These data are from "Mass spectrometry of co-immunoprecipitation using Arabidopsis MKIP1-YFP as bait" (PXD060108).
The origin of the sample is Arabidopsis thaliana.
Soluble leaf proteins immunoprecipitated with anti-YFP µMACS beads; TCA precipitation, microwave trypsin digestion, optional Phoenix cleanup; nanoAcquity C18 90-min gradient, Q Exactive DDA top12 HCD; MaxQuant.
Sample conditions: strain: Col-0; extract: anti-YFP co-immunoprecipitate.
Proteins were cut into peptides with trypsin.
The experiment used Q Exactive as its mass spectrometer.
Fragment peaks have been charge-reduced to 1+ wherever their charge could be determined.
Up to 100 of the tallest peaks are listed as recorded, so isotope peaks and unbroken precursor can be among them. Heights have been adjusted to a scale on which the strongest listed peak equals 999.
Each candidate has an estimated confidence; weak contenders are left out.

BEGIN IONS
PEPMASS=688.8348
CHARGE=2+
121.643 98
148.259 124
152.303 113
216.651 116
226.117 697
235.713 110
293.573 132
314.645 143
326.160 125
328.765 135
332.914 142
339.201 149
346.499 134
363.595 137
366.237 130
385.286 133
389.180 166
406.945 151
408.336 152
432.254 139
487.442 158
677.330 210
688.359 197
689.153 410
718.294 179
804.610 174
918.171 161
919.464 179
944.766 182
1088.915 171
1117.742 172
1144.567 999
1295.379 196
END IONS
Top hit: MTPQIEGAPNYR (0.90)
PTMs: none
Molecular formula: C59H93N17O19S
Monoisotopic mass: 1375.6554 Da
Mass error: -0.3 ppm
Intensity explained: 34%
Backbone bonds with an ion: 3 of 11
Observed mass: 1375.655 Da
Stretches of unproven order: M1-T2, P3-Q4, I5-E6, G7-R12
Fragment matches:
| m/z | ion |
|---|---|
| 677.330 | y6 |
| 919.464 | y8 |
| 1144.567 | y10 |
| 226.117 | internal GAP |
| 339.201 | internal PQI |